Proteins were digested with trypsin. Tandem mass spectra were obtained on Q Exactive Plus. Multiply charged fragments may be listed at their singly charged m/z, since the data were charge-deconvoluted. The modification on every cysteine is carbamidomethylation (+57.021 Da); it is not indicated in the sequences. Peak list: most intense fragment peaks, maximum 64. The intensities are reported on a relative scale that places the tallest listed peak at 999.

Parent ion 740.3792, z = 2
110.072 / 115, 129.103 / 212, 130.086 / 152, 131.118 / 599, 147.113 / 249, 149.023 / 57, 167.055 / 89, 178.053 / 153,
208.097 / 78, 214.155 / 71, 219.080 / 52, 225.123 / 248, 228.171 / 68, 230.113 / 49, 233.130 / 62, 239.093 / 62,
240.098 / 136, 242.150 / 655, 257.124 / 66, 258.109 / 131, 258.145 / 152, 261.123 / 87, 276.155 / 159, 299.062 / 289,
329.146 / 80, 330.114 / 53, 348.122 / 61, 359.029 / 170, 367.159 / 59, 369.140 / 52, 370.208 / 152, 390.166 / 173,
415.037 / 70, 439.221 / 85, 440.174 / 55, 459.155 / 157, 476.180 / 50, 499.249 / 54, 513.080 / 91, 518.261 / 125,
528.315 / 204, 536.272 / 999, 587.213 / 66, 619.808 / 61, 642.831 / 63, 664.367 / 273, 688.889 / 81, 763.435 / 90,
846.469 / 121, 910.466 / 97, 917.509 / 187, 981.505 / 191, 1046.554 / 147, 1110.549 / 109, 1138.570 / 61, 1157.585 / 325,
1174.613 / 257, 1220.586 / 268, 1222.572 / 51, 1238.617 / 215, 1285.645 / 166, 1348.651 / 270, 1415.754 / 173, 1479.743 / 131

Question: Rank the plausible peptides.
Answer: LQQEAM[+15.9949]VKPYEK
Match confidence: confident

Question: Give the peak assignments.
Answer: 147.11: y1, 276.16: y2, 439.22: y3, 536.27: y4, 664.37: y5, 763.44: y6, 910.47: y7, 981.51: y8, 1110.55: y9, 1238.62: y10, 619.81: y10^2, 242.15: b2, 370.21: b3, 499.25: b4, 129.10: y1-18, 130.09: y1-17, 258.15: y2-18, 518.26: y4-18, 846.47: y7-64, 917.51: y8-64, 1046.55: y9-64, 1174.61: y10-64, 1348.65: y11-18, 225.12: b2-17, 214.16: a2, 1479.74: p, 219.08: internal AM[+15.9949], 228.17: internal VK, 230.11: internal QE-28, 233.13: internal PY-28, 240.10: internal QE-18, 257.12: internal QQ, 258.11: internal QE, 261.12: internal PY, 329.15: internal QEA, 330.11: internal EAM[+15.9949]-18, 348.12: internal EAM[+15.9949], 390.17: internal PYE, 476.18: internal QEAM[+15.9949]

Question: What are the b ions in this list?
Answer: b2, b3 and b4.

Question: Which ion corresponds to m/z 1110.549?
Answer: Ion: y9. m/z: 1110.549. Corresponds to the last 9 residues (EAMVKPYEK), charge 1+.